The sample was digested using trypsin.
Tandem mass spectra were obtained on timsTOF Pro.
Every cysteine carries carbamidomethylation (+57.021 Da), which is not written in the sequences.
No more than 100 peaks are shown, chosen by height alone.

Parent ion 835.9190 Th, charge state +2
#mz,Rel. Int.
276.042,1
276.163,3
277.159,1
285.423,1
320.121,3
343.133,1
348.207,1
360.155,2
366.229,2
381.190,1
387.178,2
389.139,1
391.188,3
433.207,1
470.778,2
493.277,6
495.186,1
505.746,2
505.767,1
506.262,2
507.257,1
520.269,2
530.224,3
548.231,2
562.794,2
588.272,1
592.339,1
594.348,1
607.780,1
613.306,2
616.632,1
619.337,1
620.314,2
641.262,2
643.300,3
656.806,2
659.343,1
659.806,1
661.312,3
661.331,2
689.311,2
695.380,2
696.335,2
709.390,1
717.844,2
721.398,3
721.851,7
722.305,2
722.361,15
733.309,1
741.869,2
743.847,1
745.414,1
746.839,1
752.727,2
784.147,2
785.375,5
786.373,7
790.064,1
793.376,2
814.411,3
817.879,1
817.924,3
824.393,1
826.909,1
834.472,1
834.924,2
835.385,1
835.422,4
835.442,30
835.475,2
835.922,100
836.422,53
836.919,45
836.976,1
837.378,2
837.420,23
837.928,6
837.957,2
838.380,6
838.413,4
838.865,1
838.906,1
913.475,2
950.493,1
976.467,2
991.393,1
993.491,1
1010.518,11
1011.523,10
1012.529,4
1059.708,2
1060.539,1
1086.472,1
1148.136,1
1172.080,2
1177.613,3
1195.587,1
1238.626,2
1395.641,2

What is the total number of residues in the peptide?
Peptide length = 15 residues.

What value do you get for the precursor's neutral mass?
Result 1669.823 Da; calc: (m/z − 1.00728) × 2.

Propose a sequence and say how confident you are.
{"STMLDLPKPPAEDTR": "99%"}

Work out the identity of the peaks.
276.163 y2, 320.121 b3, 391.188 y3, 433.207 b4, 505.767 y9^2, 530.224 b5-18, 548.231 b5, 643.300 b6-18, 661.331 b6, 741.869 y13^2, 785.375 y7, 826.909 p-18^2, 835.922 p^2, 836.422 p^2 13C, 836.919 p^2 13C2, 837.420 p^2 13C3, 913.475 y8, 993.491 y9-17, 1010.518 y9, 1011.523 y9 13C, 1012.529 y9 13C2, 1238.626 y11

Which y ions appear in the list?
y2, y3, y7, y8, y9, y11 and y13.